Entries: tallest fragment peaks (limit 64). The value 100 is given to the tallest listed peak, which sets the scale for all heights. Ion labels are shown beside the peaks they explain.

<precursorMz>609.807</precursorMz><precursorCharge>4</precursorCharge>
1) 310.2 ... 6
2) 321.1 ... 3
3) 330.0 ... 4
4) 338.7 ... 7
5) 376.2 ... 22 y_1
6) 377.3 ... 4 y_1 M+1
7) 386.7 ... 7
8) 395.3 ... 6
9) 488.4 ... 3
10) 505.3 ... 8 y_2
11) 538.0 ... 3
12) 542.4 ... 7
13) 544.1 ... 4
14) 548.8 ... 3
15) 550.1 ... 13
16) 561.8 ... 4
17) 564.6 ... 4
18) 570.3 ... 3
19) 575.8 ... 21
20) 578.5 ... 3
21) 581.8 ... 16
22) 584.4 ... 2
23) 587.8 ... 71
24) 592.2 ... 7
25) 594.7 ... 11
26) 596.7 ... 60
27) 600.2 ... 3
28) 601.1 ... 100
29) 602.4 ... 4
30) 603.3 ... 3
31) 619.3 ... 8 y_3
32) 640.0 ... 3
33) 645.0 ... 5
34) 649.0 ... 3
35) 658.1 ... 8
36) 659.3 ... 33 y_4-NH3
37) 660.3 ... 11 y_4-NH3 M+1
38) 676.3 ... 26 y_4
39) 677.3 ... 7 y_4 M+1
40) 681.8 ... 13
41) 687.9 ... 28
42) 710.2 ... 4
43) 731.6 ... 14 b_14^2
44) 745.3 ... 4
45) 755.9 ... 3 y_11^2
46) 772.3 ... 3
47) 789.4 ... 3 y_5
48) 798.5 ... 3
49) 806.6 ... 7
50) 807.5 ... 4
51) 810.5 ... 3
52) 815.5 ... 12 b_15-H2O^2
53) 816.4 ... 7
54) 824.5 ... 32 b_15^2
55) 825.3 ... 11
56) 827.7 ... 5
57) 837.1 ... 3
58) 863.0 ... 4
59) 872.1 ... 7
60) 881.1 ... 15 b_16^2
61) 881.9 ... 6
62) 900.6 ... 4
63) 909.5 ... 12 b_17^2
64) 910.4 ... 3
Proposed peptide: EGFGHLSPTGTTEFWLGNEK[+229.1629] [0.99]
Share of listed intensity explained: 29%
Source protein: Fibrinogen gamma chain (FGG, P02679)
Measured neutral mass: 2435.199 Da
Stretches of unproven order: E1-T9, G10-F14

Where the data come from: The sample was obtained from Homo sapiens. Protease: trypsin. Fragmentation: CID; instrument: Orbitrap Fusion. MS2 resolution: low (0.5 m/z tolerance).